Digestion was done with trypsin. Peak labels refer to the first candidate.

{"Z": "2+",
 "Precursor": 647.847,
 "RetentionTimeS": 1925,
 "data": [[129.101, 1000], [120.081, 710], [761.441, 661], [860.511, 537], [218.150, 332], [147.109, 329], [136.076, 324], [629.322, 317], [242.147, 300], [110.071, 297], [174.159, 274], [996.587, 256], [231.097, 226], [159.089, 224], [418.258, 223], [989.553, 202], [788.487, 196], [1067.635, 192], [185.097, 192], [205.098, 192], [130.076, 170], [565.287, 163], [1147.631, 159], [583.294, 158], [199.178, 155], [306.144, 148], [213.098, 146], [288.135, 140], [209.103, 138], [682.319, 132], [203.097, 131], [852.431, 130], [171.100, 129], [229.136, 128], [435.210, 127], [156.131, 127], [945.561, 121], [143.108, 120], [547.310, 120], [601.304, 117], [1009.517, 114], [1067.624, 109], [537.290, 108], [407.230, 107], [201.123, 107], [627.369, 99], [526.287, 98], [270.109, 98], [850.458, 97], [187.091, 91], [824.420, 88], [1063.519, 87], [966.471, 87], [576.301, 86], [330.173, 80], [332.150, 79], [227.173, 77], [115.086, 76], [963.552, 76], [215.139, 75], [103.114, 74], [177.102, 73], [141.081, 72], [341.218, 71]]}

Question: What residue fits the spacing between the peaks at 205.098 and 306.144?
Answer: They sit 101.046 apart, and that matches threonine (T) (residue mass 101.048).

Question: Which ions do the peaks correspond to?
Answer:
y2 +AK: 218.150
y5 +ETV: 547.310
y7 +IT: 761.441
y8 +V: 860.511
y9 +E: 989.553
y11 +GT: 1147.631
b2 +FG: 205.098
b3 +T: 306.144
y1-18: 129.101
y2-17: 201.123
y10-17^2: 537.290
b3-18: 288.135
a2: 177.102
imm(F): 120.081

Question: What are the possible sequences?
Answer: FGTEVITETVAK (confidence 0.99)

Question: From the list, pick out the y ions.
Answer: y2, y5, y7, y8, y9 and y11.

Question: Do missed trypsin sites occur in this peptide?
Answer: None.

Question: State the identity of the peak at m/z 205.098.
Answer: Identity of m/z 205.098: b2 - the first 2 residues (FG), charge 1+.

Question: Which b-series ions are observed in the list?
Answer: b2 and b3.